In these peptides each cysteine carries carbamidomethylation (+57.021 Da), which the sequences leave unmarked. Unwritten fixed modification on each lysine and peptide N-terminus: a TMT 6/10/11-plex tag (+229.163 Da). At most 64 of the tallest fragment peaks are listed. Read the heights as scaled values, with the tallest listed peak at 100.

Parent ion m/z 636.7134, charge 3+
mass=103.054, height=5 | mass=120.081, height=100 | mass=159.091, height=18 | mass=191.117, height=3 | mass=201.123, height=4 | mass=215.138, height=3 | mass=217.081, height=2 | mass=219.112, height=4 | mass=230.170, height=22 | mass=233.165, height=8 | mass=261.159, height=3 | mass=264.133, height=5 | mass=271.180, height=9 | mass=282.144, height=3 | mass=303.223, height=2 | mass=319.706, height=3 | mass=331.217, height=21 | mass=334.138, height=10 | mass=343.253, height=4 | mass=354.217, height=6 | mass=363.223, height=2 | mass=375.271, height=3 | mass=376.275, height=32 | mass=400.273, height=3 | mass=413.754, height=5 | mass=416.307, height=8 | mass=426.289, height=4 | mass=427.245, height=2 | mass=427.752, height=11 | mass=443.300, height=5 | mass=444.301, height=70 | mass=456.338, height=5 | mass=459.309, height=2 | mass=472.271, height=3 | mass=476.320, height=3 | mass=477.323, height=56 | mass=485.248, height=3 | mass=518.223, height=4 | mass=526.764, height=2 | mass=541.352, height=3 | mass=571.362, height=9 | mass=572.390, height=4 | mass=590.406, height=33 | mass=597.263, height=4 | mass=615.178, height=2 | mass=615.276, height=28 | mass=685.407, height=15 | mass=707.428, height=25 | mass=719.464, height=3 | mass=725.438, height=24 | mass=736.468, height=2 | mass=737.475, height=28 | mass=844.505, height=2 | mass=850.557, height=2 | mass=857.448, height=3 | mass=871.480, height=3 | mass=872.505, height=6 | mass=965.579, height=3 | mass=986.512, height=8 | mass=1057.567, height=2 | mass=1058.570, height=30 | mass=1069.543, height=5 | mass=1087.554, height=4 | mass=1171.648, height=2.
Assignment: TIPPSFADIFLTK (99%)
Modified residues: only the fixed ones | Molecular formula: C86[13C]8H148N16[15N]2O23 | Monoisotopic mass: 1907.1174 Da | Explained intensity: 77% | Cleavages seen: 11 of 12 | Observed mass: 1907.118 Da
Identified fragments: F immonium = 120.081, b(2) = 444.301, y(2) = 477.323, y(3) = 590.406, y(1) = 376.275, b(8) = 1058.570, y(4) = 737.475, PPSFAD internal = 615.276, b(5)-H2O = 707.428, b(5) = 725.438, cleaved tag = 230.170, b(1) = 331.217, FAD internal = 334.138, a(2) = 416.307, IF-CO internal = 233.165, b(6) = 872.505, PPS-H2O internal = 264.133, FA internal = 219.112, b(2)-H2O = 426.289, PSFAD internal = 518.223, IF internal = 261.159, PPS internal = 282.144, FA-CO internal = 191.117, b(3) = 541.352, LT internal = 215.138, y(4)-H2O = 719.464, y(6) = 965.579, y(5) = 850.557, a(1) = 303.223, b(9) = 1171.648, y(2)-H2O = 459.309

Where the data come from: The sample comes from Bos taurus. Sample details: strain: Holstein; material: blood plasma. The peptides come from proteins digested with trypsin. Measurements were performed with Q Exactive Plus as the instrument.